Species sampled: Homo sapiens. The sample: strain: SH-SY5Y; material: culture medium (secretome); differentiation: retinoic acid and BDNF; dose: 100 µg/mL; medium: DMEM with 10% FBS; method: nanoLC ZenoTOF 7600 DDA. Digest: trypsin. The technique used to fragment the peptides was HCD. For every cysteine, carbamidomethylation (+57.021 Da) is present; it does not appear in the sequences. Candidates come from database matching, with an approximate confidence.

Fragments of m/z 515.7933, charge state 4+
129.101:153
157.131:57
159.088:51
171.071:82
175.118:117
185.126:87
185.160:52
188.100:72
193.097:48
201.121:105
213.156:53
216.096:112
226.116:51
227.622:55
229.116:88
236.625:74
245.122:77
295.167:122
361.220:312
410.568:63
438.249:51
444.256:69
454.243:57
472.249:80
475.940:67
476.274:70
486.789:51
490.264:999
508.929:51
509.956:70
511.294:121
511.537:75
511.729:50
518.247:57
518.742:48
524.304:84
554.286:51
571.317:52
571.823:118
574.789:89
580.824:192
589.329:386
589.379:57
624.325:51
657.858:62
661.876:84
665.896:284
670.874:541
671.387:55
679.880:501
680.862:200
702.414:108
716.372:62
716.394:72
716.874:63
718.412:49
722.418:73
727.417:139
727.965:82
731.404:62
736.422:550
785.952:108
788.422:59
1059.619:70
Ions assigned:
490.264,y4
736.422,b13^2+
670.874,b12-H2O^2+
679.880,b12^2+
589.329,y5
361.220,y3
580.824,b10^2+
727.417,b6-H2O
295.167,y5^2+
511.294,prec-H2O^4+
571.823,b10-H2O^2+
175.118,y1
702.414,y6
785.952,b14^2+
524.304,b14^3+
472.249,y4-H2O
245.122,y2-NH3
511.537,prec-NH3^4+
571.317,y5-H2O
486.789,b8^2+
Candidates:
* YTRKVPQVSTPTLVEVSR: 0.90
PTMs: none
Calculated mass: 2059.1426 Da
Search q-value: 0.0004
Protein: Albumin (ALB, P02769)
Location: 434-451
Taxon: Bos taurus